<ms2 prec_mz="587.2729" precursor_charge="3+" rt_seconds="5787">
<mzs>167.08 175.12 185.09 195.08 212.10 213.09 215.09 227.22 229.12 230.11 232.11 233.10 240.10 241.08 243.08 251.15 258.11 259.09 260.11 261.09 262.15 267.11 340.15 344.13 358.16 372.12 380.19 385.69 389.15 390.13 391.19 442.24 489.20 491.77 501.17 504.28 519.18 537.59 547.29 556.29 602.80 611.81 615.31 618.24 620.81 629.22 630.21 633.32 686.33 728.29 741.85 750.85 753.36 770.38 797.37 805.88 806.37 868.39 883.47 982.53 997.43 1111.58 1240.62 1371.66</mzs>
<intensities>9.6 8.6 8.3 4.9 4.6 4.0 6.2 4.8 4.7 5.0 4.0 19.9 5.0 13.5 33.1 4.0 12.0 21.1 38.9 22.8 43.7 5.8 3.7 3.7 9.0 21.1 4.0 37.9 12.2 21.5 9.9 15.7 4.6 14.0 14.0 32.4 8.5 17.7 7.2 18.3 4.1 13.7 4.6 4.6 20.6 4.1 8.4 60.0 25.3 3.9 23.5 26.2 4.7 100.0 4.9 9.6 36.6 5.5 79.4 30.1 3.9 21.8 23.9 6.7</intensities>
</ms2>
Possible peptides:
1) MQEMEEVLHELESR (prob. 99%)
Elemental formula: C72H118N20O27S2 | Calculated mass: 1758.7917 Da | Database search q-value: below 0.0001 | Protein: Myosin-9a isoform X1 (myh9a, A0A8M2BD16) | Position in protein: 914-927
Annotation: y1 175.12, int. EV 229.12, int. QE-CO 230.11, a2 232.11, int. EM-CO 233.10, int. QE-H2O 240.10, int. EE-H2O 241.08, b2-NH3 243.08, int. LH 251.15, int. QE 258.11, int. EE 259.09, b2 260.11, int. EM 261.09, y2 262.15, int. HE 267.11, int. EEV-H2O 340.15, int. EEV 358.16, b3-NH3 372.12, int. LHE 380.19, y6^2 385.69, b3 389.15, int. EME 390.13, y3 391.19, y7^2 442.24, int. MEEV 489.20, y8^2 491.77, y4 504.28, int. EMEE 519.18, y9-H2O^2 547.29, y9^2 556.29, y10-H2O^2 611.81, y5-H2O 615.31, y10^2 620.81, y5 633.32, y11^2 686.33, y12-H2O^2 741.85, y12^2 750.85, y6-NH3 753.36, y6 770.38, y13-H2O^2 805.88, y13-NH3^2 806.37, y7 883.47, y8 982.53, y9 1111.58, y10 1240.62, y11 1371.66

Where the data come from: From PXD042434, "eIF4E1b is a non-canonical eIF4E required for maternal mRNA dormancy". The sample was obtained from Danio rerio. Proteins were subjected to digestion with trypsin. MS2 fragmentation method: HCD.